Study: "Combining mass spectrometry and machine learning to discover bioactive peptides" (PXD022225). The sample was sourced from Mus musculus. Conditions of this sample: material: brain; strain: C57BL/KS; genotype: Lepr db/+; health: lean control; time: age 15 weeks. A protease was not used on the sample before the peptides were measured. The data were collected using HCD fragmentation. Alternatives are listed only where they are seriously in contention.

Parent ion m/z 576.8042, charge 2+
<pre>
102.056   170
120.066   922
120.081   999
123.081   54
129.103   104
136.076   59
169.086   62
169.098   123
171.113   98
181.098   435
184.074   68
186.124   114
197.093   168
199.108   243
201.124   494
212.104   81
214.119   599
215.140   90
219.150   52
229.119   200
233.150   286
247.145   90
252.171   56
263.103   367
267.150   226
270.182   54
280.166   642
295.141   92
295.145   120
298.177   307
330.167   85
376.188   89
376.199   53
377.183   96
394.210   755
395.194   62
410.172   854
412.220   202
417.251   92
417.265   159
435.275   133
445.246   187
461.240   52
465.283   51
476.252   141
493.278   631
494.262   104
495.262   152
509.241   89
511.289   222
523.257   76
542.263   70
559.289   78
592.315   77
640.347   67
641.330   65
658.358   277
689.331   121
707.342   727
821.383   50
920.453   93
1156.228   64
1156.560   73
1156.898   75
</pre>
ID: VNPTVFFDIT - 99%
PTMs: none | Formula: C55H81N11O16 | Monoisotopic mass: 1151.5863 Da | Mass error: +6.6 ppm | Matched intensity: 85% | From protein: Peptidyl-prolyl cis-trans isomerase A (Ppia, P17742) | Position in protein: 2-11 | Taxon: Mus musculus | Observed mass: 1151.594 Da
What each peak is: y1 (120.07); y2 (233.15); b2 (214.12); b4 (412.22); b5 (511.29); b6 (658.36); b8 (920.45); y1-H2O (102.06); y2-H2O (215.14); y3-H2O (330.17); b2-NH3 (197.09); b4-H2O (394.21); b4-NH3 (395.19); b5-H2O (493.28); b5-NH3 (494.26); b6-H2O (640.35); b6-NH3 (641.33); a2 (186.12); int. PT-CO (171.11); int. PT-H2O (181.10); int. PT (199.11); int. TV (201.12); int. NP (212.10); int. VF-CO (219.15); int. DI (229.12); int. VF (247.15); int. FD (263.10); int. FF-CO (267.15); int. PTV-H2O (280.17); int. FF (295.15); int. PTV (298.18); int. FDI (376.19); int. FFD (410.17); int. PTVF (445.25); int. TVFF (495.26); int. VFFD (509.24); int. FFDI (523.26); int. PTVFF (592.32); int. PTVFFD (707.34); immonium F (120.08)